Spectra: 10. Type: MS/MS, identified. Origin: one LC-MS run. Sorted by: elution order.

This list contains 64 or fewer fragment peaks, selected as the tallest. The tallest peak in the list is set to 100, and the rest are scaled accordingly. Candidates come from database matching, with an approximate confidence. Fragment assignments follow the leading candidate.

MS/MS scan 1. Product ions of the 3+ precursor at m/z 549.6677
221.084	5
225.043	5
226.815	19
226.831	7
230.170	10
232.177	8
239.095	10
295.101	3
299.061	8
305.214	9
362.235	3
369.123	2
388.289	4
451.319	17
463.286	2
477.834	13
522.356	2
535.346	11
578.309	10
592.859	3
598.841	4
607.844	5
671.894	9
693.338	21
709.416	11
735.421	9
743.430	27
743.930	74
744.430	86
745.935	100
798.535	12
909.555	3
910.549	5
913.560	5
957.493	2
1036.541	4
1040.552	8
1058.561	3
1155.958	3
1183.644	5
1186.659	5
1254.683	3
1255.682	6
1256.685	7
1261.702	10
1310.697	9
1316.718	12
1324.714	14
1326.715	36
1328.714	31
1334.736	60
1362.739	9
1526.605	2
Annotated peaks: 451.319 is y1 | 477.834 is y3(2+) | 535.346 is y4(2+) | 592.859 is y5(2+) | 362.235 is b1 | 463.286 is b2 | 578.309 is b3 | 693.338 is b4 | 598.841 is b6(2+) | 305.214 is whole tag
Rank 1: (tmtpro)-GTDDAK(tmtpro)K(tmtpro)
Conf.: 0.90
Formula: C53[13C]21H126N12[15N]6O22
Cleavages seen: 5 of 6
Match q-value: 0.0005

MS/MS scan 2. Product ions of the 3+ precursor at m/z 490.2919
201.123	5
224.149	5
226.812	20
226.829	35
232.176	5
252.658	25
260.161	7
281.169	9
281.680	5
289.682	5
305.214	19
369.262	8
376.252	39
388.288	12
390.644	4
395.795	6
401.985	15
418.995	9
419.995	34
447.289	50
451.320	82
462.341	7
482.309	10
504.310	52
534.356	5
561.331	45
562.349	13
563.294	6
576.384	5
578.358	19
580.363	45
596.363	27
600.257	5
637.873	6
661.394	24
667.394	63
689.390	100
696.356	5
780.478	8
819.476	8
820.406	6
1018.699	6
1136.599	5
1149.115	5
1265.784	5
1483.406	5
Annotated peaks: 451.320 is y1 | 580.363 is y2 | 667.394 is y3 | 780.478 is y4 | 376.252 is b1 | 447.289 is b2 | 504.310 is b3 | 561.331 is b4 | 689.390 is b5 | 562.349 is y2-H2O | 281.680 is y2-H2O(2+) | 661.394 is a5 | 201.123 is int. LS | 305.214 is whole tag
Rank 1: (tmtpro)-AAGGQLSEK(tmtpro)
Conf.: 0.99
Formula: C51[13C]14H111N13[15N]4O20
Cleavages seen: 8 of 8
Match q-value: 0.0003

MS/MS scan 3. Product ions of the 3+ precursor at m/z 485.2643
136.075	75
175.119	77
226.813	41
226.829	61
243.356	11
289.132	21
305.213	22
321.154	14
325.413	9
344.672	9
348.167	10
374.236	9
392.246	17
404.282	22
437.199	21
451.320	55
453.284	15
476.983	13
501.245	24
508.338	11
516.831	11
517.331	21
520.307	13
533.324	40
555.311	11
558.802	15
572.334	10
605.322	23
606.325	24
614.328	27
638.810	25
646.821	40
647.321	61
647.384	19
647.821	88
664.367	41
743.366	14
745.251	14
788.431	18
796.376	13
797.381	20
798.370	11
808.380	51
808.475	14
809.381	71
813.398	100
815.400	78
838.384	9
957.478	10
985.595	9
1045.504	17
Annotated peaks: 175.119 is y1 | 501.245 is y3 | 614.328 is y4 | 743.366 is y5 | 392.246 is b1 | 555.311 is b2 | 558.802 is b6(2+) | 321.154 is y2-NH3 | 1045.504 is y7-NH3 | 136.075 is Y immonium | 305.213 is whole tag
Rank 1: (tmtpro)-SYRELYYR
Conf.: 0.99
Formula: C61[13C]7H101N15[15N]2O18
Cleavages seen: 7 of 7
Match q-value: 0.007

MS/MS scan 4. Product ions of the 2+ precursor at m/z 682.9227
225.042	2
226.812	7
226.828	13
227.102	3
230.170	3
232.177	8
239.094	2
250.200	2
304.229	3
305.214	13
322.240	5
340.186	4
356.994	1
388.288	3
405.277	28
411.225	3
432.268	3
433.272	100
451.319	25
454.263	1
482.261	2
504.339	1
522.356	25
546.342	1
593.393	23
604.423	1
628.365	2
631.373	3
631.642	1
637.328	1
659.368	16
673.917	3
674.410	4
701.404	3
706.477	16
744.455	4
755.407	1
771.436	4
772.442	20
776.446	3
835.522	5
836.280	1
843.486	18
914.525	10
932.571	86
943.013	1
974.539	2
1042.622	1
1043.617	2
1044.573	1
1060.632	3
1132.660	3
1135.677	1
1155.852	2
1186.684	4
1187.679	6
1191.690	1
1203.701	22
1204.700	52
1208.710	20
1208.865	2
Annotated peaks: 451.319 is y1 | 522.356 is y2 | 593.393 is y3 | 706.477 is y4 | 835.522 is y5 | 932.571 is y6 | 433.272 is b1 | 659.368 is b3 | 843.486 is b5 | 914.525 is b6 | 405.277 is a1 | 631.373 is a3 | 673.917 is precursor-H2O(2+) | 674.410 is precursor-NH3(2+) | 227.102 is int. PE | 340.186 is int. PEL | 411.225 is int. PELA | 482.261 is int. PELAA | 305.214 is whole tag
Rank 1: (tmtpro)-QPELAAK(tmtpro)
Conf.: 0.95
Formula: C49[13C]14H107N11[15N]4O17
Cleavages seen: 6 of 6
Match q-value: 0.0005

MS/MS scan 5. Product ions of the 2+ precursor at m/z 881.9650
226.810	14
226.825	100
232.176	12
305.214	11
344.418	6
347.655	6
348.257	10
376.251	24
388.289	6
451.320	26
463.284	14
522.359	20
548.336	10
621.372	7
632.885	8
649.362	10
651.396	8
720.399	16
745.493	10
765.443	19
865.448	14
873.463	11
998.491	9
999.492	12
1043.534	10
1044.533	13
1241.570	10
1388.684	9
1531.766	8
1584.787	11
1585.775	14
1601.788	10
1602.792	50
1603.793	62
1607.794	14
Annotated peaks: 451.320 is y1 | 522.359 is y2 | 651.396 is y3 | 765.443 is y4 | 1043.534 is y6 | 376.251 is b1 | 463.284 is b2 | 649.362 is b3 | 720.399 is b4 | 998.491 is b6 | 1241.570 is b8 | 865.448 is b5-H2O | 348.257 is a1 | 621.372 is a3 | 305.214 is whole tag
Rank 1: (tmtpro)-ASWAYDNEAK(tmtpro)
Conf.: 0.99
Formula: C67[13C]14H121N15[15N]4O24
Cleavages seen: 8 of 9
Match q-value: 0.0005

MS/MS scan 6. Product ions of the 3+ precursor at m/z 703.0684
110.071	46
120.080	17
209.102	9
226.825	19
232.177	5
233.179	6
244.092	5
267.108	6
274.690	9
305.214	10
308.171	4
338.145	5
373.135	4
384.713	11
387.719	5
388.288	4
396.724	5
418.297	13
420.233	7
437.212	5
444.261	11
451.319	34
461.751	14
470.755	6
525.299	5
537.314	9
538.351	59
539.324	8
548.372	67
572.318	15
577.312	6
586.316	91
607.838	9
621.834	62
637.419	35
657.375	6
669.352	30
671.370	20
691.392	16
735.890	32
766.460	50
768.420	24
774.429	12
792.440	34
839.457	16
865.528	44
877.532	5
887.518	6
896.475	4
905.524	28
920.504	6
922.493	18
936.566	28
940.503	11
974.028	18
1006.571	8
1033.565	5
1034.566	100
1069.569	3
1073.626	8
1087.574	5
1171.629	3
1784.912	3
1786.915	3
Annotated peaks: 451.319 is y1 | 538.351 is y2 | 637.419 is y3 | 766.460 is y4 | 865.528 is y5 | 936.566 is y6 | 1073.626 is y7 | 537.314 is y7(2+) | 418.297 is b1 | 691.392 is b4 | 792.440 is b5 | 905.524 is b6 | 1034.566 is b7 | 1171.629 is b8 | 586.316 is b8(2+) | 621.834 is b9(2+) | 671.370 is b10(2+) | 735.890 is b11(2+) | 774.429 is b5-H2O | 887.518 is b6-H2O | 577.312 is b8-H2O(2+) | 877.532 is a6 | 1006.571 is a7 | 209.102 is int. HA | 267.108 is int. EH | 308.171 is int. HAV | 338.145 is int. EHA | 437.212 is int. EHAV | 110.071 is H immonium | 305.214 is whole tag
Rank 1: (tmtpro)-LSGETLEHAVEVSK(tmtpro)
Conf.: 0.99
Formula: C80[13C]14H157N19[15N]4O30
Cleavages seen: 11 of 13
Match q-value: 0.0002
Likely interfering peptide: (tmtpro)-GYSGVATFVNEEPK(tmtpro)/3 at m/z 702.72, with 525.299 is b2 | 548.372 is y2 | 669.352 is b4 | 768.420 is b5 | 839.457 is b6 | 920.504 is y5 | 940.503 is b7 | 1087.574 is b8

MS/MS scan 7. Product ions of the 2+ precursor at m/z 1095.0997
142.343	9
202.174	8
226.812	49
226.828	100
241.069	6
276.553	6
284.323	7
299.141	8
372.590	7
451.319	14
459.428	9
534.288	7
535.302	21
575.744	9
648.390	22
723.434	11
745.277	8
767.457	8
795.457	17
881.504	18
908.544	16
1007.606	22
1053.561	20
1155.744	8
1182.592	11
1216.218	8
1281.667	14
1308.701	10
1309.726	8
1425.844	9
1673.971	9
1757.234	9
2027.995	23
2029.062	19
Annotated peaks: 451.319 is y1 | 723.434 is y5 | 881.504 is y7 | 1053.561 is y9 | 1182.592 is y10 | 1281.667 is y11 | 535.302 is b2 | 648.390 is b3 | 795.457 is b4 | 908.544 is b5 | 1007.606 is b6 | 1308.701 is b9
Rank 1: (tmtpro)-TELFLVEGDSAGGSAK(tmtpro)
Conf.: 0.99
Formula: C84[13C]14H159N19[15N]4O32
Cleavages seen: 9 of 15
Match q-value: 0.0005

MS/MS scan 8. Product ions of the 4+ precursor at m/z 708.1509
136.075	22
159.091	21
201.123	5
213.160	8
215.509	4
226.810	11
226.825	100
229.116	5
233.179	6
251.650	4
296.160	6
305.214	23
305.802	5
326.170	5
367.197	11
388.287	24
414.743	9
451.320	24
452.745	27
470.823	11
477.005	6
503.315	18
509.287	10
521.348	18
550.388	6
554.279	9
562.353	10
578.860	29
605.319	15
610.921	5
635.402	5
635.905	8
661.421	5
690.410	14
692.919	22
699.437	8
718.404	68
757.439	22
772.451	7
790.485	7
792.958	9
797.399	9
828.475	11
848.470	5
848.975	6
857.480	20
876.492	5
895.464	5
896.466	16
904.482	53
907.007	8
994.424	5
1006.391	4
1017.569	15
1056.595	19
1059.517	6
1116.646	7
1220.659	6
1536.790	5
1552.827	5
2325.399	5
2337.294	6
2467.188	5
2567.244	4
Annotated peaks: 451.320 is y1 | 470.823 is y3(2+) | 521.348 is y4(2+) | 578.860 is y5(2+) | 635.402 is y6(2+) | 692.919 is y7(2+) | 757.439 is y8(2+) | 792.958 is y9(2+) | 857.480 is y10(2+) | 907.007 is y11(2+) | 1056.595 is y13(2+) | 605.319 is b3 | 718.404 is b4 | 904.482 is b5 | 1017.569 is b6 | 1116.646 is b7 | 848.470 is y10-H2O(2+) | 848.975 is y10-NH3(2+) | 690.410 is a4 | 876.492 is a5 | 201.123 is int. VE-CO | 213.160 is int. IV | 229.116 is int. VE | 159.091 is W immonium | 305.214 is whole tag | 635.905 is y6(2+) isotope
Rank 1: (tmtpro)-ENGLWIVEAEDIDTGK(tmtpro)K(tmtpro)
Conf.: 0.99
Formula: C108[13C]21H208N24[15N]6O39
Cleavages seen: 13 of 16
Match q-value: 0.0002

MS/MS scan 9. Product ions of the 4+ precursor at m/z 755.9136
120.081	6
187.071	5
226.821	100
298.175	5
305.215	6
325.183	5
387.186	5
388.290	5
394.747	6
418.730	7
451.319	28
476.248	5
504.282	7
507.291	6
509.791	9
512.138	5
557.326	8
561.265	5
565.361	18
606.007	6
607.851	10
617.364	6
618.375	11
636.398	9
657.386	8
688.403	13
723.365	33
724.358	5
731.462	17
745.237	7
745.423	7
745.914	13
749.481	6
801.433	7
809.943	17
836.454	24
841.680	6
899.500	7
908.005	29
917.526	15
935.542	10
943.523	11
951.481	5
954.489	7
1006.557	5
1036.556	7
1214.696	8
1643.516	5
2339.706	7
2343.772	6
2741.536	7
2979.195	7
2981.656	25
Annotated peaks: 617.364 is y8(2+) | 688.403 is y10(2+) | 745.914 is y11(2+) | 809.943 is y12(2+) | 908.005 is y14(2+) | 943.523 is y15(2+) | 1036.556 is y17(2+) | 507.291 is b2 | 723.365 is b4 | 836.454 is b5 | 1006.557 is b7 | 801.433 is y12-NH3(2+) | 305.215 is whole tag
Rank 1: (tmtpro)-AMSELLGEAPVQDAAEIAAQNK(tmtpro)R
Conf.: 0.99
Formula: C117[13C]14H220N32[15N]4O42S
Cleavages seen: 11 of 22
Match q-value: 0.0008
Likely interfering peptide: (tmtpro)-DVVIGETITVGELANK(tmtpro)/3 at m/z 756.11, with 451.319 is y1 | 565.361 is y2 | 618.375 is b3 | 636.398 is y3 | 731.462 is b4 | 749.481 is y4 | 917.526 is b6 | 935.542 is y6

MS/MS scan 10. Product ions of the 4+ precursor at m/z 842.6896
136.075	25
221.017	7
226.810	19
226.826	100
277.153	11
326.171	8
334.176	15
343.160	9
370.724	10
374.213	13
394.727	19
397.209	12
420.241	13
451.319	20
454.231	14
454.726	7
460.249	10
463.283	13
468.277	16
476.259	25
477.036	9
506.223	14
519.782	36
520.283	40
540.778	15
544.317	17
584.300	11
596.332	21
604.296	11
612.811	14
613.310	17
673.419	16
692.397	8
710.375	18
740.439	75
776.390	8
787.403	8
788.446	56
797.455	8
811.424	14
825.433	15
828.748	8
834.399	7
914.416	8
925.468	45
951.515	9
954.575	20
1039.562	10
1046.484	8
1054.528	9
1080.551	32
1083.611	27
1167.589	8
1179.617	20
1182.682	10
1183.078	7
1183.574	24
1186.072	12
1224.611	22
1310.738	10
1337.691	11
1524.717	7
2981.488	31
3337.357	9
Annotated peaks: 374.213 is y4 | 544.317 is y6 | 740.439 is y8 | 370.724 is y8(2+) | 954.575 is y10 | 1083.611 is y11 | 1182.682 is y12 | 1310.738 is y14 | 468.277 is b1 | 596.332 is b2 | 710.375 is b3 | 811.424 is b4 | 925.468 is b5 | 1167.589 is b7 | 1224.611 is b8 | 1337.691 is b9 | 334.176 is int. GIY | 343.160 is int. AVGD | 136.075 is Y immonium
Rank 1: (tmtpro)-YQNTNIEGIYAVGDNTGAVELTPVAVAAGR
Conf.: 0.99
Formula: C141[13C]7H236N38[15N]2O49
Cleavages seen: 15 of 29
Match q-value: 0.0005

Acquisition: The sample was digested using trypsin. Analysis was carried out on Orbitrap Fusion Lumos.